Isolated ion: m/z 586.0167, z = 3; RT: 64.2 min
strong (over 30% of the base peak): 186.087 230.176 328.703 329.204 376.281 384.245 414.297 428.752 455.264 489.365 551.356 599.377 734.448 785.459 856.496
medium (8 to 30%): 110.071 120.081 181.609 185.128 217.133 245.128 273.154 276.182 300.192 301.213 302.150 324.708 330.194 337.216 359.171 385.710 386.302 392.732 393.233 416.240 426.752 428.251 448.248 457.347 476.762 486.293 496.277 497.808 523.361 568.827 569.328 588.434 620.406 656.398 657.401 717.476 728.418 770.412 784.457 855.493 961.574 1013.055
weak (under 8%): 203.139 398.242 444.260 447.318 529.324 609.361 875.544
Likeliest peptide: (+229.16)-ALHPFGGINMIK(+229.16)
Probability: 99%
Chemical formula: C76[13C]8H136N18[15N]2O18S | Error: +0.7 ppm | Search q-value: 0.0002 | Taxon: Escherichia coli | Stretches of unproven order: none
Peaks accounted for: 110.07 H immonium, 120.08 F immonium, 217.13 int PF-CO, 245.13 int PF, 276.18 b3(2+), 301.21 b1, 302.15 int PFG, 324.71 b4(2+), 376.28 y1, 386.30 a2, 398.24 b5(2+), 414.30 b2, 426.75 b6(2+), 455.26 b7(2+), 489.37 y2, 523.36 a3, 551.36 b3, 568.83 b9(2+), 569.33 b9(2+) M+1, 620.41 y3, 728.42 y11(2+), 734.45 y4, 961.57 y7

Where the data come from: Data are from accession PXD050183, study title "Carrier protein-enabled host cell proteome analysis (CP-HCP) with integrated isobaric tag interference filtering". The material is from Escherichia coli. Sample details: strain: DH5-alpha; material: cell lysate digest; medium: LB broth. Digested with trypsin. Mass spectrometer: Orbitrap Fusion. Fragmentation method: HCD.